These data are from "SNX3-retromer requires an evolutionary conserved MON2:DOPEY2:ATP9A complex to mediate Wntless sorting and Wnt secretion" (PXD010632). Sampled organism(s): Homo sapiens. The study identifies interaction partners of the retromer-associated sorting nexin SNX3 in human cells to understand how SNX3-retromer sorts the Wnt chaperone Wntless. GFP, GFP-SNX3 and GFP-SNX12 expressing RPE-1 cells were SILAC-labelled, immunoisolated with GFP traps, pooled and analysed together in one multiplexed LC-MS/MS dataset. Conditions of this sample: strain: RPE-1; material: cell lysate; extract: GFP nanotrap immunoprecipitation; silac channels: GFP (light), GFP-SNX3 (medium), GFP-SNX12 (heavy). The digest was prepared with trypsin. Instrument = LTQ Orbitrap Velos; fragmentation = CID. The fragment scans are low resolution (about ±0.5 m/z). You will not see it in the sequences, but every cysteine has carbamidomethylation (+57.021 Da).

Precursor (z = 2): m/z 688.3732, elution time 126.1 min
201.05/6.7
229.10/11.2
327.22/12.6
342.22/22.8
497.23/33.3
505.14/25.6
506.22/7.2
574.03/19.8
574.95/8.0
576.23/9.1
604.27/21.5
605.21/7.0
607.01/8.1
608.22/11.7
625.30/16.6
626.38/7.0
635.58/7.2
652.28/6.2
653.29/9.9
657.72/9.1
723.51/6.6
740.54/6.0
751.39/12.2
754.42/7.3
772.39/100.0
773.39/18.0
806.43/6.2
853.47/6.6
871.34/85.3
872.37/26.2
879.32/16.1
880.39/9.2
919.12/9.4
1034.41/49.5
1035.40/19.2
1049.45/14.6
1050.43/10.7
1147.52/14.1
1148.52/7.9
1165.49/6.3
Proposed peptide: DILYVFQGIDGK(+8.01) (0.99)
Precursor mass error: +3.2 ppm | Share of listed intensity explained: 85% | Bond coverage: 7 of 11 | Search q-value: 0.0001 | Protein match: Gamma-tubulin complex component 3 (TUBGCP3, Q96CW5) | Order not shown by the fragments: D1-I2, G8-I9, D10-K12
Fragment annotation: a(2) (201.05) | b(2) (229.10) | y(3) (327.22) | b(3) (342.22) | y(5) (497.23) | b(4) (505.14) | b(4) M+1 (506.22) | a(5) (576.23) | b(5) (604.27) | b(5) M+1 (605.21) | y(6)-NH3 (608.22) | y(6) (625.30) | y(6) M+1 (626.38) | b(6) (751.39) | y(7)-H2O (754.42) | y(7) (772.39) | y(7) M+1 (773.39) | y(8)-H2O (853.47) | y(8) (871.34) | y(8) M+1 (872.37) | b(7) (879.32) | b(7) M+1 (880.39) | y(9) (1034.41) | y(9) M+1 (1035.40) | b(9) (1049.45) | b(9) M+1 (1050.43) | y(10) (1147.52) | y(10) M+1 (1148.52)